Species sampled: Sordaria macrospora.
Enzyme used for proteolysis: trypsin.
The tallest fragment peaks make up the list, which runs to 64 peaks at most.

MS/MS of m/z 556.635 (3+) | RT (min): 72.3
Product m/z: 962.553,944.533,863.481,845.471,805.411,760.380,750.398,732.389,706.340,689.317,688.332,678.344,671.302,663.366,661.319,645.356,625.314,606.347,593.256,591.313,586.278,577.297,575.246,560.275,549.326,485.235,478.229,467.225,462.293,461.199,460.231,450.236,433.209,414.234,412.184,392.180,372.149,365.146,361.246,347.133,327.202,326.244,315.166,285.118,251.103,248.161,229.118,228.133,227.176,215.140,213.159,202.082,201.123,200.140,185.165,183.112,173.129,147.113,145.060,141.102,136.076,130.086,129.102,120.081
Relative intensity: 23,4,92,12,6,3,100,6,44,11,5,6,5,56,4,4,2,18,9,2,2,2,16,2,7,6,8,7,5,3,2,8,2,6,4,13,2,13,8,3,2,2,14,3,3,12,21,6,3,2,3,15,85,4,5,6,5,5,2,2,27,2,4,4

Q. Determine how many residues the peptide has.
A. 16 residues.

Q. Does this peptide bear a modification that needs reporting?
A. No, there is none to report.

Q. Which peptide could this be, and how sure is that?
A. DLYSNIVLSGGSTLTK, probability 99%

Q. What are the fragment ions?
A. [(129.102, "y1-H2O"), (130.086, "y1-NH3"), (136.076, "immonium Y"), (145.060, "int. SG"), (147.113, "y1"), (185.165, "int. IV-CO"), (200.140, "int. NI-CO"), (201.123, "a2"), (202.082, "int. SN"), (213.159, "int. IV"), (215.140, "int. TL"), (228.133, "int. NI"), (229.118, "b2"), (248.161, "y2"), (251.103, "int. YS"), (315.166, "int. SNI"), (326.244, "int. IVL"), (327.202, "int. NIV"), (347.133, "int. YSN-H2O"), (361.246, "y3"), (365.146, "int. YSN"), (392.180, "b3"), (414.234, "int. SNIV"), (461.199, "b4-H2O"), (462.293, "y4"), (478.229, "int. LYSN"), (549.326, "y5"), (575.246, "b5-H2O"), (593.256, "b5"), (606.347, "y6"), (645.356, "y7-H2O"), (663.366, "y7"), (678.344, "a6"), (688.332, "b6-H2O"), (689.317, "b6-NH3"), (706.340, "b6"), (732.389, "y8-H2O"), (750.398, "y8"), (805.411, "b7"), (845.471, "y9-H2O"), (863.481, "y9"), (944.533, "y10-H2O"), (962.553, "y10")]

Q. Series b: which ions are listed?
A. b2, b3, b5, b6 and b7.

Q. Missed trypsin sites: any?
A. There are none.